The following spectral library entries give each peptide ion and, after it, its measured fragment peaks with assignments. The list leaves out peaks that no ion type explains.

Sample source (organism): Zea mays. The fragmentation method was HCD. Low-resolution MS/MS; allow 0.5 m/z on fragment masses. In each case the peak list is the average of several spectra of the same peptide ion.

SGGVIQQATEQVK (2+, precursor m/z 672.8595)
pico 145.10 intens. 11 b2
pico 147.12 intens. 14 y1
pico 202.12 intens. 62 b3
pico 246.23 intens. 13 y2
pico 273.21 intens. 100 a4
pico 283.22 intens. 9 b4-H2O
pico 301.20 intens. 80 b4
pico 356.28 intens. 12 y3-H2O
pico 357.32 intens. 13 y3-NH3
pico 374.29 intens. 14 y3
pico 386.35 intens. 13 a5
pico 396.24 intens. 5 b5-H2O
pico 414.27 intens. 19 b5
pico 457.44 intens. 15 y8-H2O^2
pico 485.34 intens. 6 y4-H2O
pico 503.34 intens. 17 y4
pico 604.43 intens. 32 y5
pico 605.38 intens. 8 y5 13C
pico 657.41 intens. 6 y6-H2O
pico 675.45 intens. 51 y6
pico 676.42 intens. 13 y6 13C
pico 785.52 intens. 16 y7-H2O
pico 786.49 intens. 35 y7-NH3
pico 787.48 intens. 10 y7-NH3 13C
pico 803.51 intens. 49 y7
pico 804.53 intens. 14 y7 13C
pico 913.56 intens. 16 y8-H2O
pico 914.53 intens. 67 y8-NH3
pico 915.59 intens. 17 y8-NH3 13C
pico 931.58 intens. 62 y8
pico 932.57 intens. 20 y8 13C
pico 1044.67 intens. 75 y9
pico 1045.68 intens. 27 y9 13C
ID confidence: high